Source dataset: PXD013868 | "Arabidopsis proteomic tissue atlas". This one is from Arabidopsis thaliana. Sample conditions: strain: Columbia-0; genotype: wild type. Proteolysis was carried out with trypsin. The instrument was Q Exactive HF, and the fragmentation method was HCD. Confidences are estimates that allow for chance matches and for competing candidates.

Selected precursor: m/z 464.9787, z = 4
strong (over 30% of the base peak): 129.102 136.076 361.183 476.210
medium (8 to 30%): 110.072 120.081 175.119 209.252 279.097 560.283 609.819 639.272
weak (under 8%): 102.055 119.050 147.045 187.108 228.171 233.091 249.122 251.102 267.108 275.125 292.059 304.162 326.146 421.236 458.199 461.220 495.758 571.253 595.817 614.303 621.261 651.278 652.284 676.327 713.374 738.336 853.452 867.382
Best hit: YDVKPIHHEVYDGER
Confidence: almost certain, 99%
Chemical formula: C83H121N23O26; Calculated mass: 1855.8853 Da; Termini: one end was not made by the enzyme
Assigned peaks: immonium E 102.055, immonium H 110.072, immonium Y 136.076, y1 175.119, internal VK 228.171, a2 251.102, internal HE 267.108, internal HH 275.125, b2 279.097, y2 304.162, y3 361.183, y4-18 458.199, y4 476.210, b8^2 495.758, b9^2 560.283, y9^2 571.253, b10^2 609.819, internal PIHHE 614.303, y5-18 621.261, y5 639.272, y11^2 676.327, internal PIHHEV 713.374, y6 738.336, b7 853.452, y7 867.382